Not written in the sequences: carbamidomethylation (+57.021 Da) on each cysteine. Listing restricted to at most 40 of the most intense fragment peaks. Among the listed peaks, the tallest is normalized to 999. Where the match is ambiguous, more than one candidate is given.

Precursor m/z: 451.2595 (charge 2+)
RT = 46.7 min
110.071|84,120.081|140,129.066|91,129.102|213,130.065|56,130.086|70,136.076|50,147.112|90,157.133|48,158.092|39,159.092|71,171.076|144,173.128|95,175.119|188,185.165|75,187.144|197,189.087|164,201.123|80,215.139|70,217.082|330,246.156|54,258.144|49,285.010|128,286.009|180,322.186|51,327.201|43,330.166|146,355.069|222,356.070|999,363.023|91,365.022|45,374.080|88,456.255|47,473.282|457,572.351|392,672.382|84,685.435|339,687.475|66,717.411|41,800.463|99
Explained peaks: 175.12 [y(1)], 246.16 [y(2)], 473.28 [y(4)], 572.35 [y(5)], 685.44 [y(6)], 800.46 [y(7)], 217.08 [b(2)], 330.17 [b(3)], 158.09 [y(1)-NH3], 456.26 [y(4)-NH3], 189.09 [a(2)], 327.20 [LVN internal]
First choice: TDLVNIAR
Estimated confidence: near certain
Other contenders: none in contention
Chemical formula: C38H68N12O13
Calculated monoisotopic mass: 900.5029 Da
Bonds covered: 6 of 7
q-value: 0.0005
From protein: CCT-beta (A0A0F7STE9)
Protein positions: 148-155
Precursor neutral mass: 900.504 Da
Stretches of unproven order: N5-I6

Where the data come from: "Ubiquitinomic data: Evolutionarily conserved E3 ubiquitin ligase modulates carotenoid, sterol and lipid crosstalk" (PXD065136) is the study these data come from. Biological source: Phaffia rhodozyma. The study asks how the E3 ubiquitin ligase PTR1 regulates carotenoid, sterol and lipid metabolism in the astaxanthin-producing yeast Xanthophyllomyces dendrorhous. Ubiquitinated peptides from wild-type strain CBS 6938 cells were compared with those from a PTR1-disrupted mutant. Experimental condition: strain: CBS 6938; material: cells; time: 12 h culture; extract: K-ε-GG ubiquitin remnant peptide enrichment. The digesting enzyme was trypsin. The peptide ions were fragmented by HCD; the mass spectrometer was Q Exactive HF-X.